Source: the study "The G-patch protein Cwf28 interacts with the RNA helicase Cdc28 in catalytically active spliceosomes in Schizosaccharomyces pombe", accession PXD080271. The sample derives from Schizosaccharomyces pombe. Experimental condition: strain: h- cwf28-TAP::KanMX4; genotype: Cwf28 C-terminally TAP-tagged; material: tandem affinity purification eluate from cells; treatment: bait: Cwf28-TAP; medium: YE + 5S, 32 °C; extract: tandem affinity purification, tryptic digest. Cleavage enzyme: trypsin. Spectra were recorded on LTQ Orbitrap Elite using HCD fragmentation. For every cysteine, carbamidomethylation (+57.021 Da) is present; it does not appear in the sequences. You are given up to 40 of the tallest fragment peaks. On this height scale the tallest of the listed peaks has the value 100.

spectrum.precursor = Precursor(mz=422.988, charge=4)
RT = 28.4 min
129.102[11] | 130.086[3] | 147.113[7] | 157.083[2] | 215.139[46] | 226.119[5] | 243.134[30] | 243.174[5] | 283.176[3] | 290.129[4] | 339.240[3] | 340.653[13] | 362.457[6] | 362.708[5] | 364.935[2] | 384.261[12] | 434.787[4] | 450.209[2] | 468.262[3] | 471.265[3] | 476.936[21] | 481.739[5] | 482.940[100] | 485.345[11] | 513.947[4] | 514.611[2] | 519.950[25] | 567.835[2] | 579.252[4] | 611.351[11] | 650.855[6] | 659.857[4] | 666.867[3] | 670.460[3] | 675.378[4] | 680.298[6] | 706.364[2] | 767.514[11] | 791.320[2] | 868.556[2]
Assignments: 129.102 -> y1-H2O; 130.086 -> y1-NH3; 147.113 -> y1; 215.139 -> a2; 226.119 -> int(PQ); 243.134 -> b2; 243.174 -> y4 2+; 283.176 -> int(PGK); 339.240 -> int(KPL); 362.457 -> y13 4+; 362.708 -> y13 4+ isotope; 384.261 -> y7 2+; 434.787 -> y8 2+; 450.209 -> int(PQSH); 482.940 -> y13 3+; 485.345 -> y4; 567.835 -> y10 2+; 579.252 -> int(PQSHE); 611.351 -> y11 2+; 666.867 -> y12-NH3 2+; 670.460 -> y6; 675.378 -> y12 2+; 680.298 -> int(PQSHET); 767.514 -> y7; 868.556 -> y8
Best match: IEPQSHETPGKPLKK
Probability: 99%
Next best: nothing close
Mods: none
Theoretical neutral mass: 1687.9257 Da
Backbone bonds with an ion: 9 of 14
Taxon: Schizosaccharomyces pombe
Precursor neutral mass: 1687.923 Da
Order taken from the database: I1-E2, H6-E7, G10-K11, P12-K14